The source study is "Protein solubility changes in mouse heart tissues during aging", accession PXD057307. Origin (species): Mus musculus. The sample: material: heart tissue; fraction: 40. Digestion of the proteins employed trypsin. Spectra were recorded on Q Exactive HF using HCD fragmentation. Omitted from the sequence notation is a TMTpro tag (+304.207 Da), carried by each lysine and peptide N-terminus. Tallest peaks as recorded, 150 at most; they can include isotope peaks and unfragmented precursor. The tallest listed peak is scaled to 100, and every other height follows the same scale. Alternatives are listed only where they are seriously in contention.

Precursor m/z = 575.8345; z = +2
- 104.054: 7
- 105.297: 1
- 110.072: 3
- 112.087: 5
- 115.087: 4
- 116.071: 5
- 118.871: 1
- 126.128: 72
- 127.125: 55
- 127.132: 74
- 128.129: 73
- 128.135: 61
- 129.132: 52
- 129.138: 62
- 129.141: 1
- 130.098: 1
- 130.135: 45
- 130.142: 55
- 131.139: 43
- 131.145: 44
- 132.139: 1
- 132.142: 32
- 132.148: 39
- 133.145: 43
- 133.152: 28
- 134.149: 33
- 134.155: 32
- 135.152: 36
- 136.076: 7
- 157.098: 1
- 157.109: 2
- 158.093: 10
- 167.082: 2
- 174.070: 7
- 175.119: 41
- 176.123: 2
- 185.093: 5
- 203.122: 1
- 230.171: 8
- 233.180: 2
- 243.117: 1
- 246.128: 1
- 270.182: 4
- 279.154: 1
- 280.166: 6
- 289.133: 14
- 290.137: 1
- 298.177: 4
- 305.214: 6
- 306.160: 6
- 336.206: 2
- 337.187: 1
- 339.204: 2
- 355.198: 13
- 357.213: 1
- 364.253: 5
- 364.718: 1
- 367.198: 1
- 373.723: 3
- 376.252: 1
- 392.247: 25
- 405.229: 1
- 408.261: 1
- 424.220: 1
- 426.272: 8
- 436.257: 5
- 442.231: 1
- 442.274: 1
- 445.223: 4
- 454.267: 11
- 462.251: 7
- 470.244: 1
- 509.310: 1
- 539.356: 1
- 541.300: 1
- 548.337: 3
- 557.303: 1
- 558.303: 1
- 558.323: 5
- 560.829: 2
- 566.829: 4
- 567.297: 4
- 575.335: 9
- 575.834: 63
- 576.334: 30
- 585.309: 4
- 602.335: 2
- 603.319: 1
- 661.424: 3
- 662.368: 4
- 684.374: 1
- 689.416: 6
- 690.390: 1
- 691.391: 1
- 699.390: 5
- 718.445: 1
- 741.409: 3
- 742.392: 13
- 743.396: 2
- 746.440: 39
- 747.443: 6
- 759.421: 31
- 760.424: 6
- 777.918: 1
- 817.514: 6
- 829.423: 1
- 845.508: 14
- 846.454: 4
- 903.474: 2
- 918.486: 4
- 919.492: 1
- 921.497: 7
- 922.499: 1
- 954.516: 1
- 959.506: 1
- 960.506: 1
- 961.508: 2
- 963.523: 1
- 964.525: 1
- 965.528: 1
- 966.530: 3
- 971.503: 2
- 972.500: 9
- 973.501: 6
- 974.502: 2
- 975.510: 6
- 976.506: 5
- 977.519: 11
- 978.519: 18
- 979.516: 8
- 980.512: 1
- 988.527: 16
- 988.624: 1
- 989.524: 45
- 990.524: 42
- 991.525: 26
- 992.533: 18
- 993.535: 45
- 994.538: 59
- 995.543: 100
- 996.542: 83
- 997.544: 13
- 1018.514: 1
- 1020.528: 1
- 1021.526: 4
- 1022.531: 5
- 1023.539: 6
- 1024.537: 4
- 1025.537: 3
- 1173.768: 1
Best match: SPSLGVMR
P(correct): 99%
Error: +3.8 ppm | Explained intensity: 66% | Stretches of unproven order: S3-L4
Marked peaks: 175.119 y(1), 306.160 y(2), 405.229 y(3), 462.251 y(4), 662.368 y(6), 759.421 y(7), 392.247 b(1), 689.416 b(4), 746.440 b(5), 845.508 b(6), 157.109 y(1)-H2O, 158.093 y(1)-NH3, 289.133 y(2)-NH3, 445.223 y(4)-NH3, 558.303 y(5)-NH3, 741.409 y(7)-H2O, 742.392 y(7)-NH3, 558.323 b(3)-H2O, 364.253 a(1), 548.337 a(3), 661.424 a(4), 718.445 a(5), 817.514 a(6), 566.829 precursor-H2O++, 575.834 precursor++, 270.182 internal LGV, 280.166 internal PSL-H2O, 298.177 internal PSL, 355.198 internal PSLG, 357.213 internal SLGV, 454.267 internal PSLGV, 585.309 internal PSLGVM, 104.054 immonium M, 112.087 immonium R-NH3, 305.214 cleaved tag, 126.128 tag reporter, 127.125 tag reporter, 127.132 tag reporter, 128.129 tag reporter, 128.135 tag reporter, 129.132 tag reporter, 129.138 tag reporter, 129.141 tag reporter, 130.135 tag reporter, 130.142 tag reporter, 131.139 tag reporter, 131.145 tag reporter, 132.139 tag reporter, 132.142 tag reporter, 132.148 tag reporter, 133.145 tag reporter, 133.152 tag reporter, 134.149 tag reporter, 134.155 tag reporter, 135.152 tag reporter, 176.123 y(1) 13C, 290.137 y(2)-NH3 13C, 576.334 precursor++ 13C, 743.396 y(7)-NH3 13C, 747.443 b(5) 13C, 760.424 y(7) 13C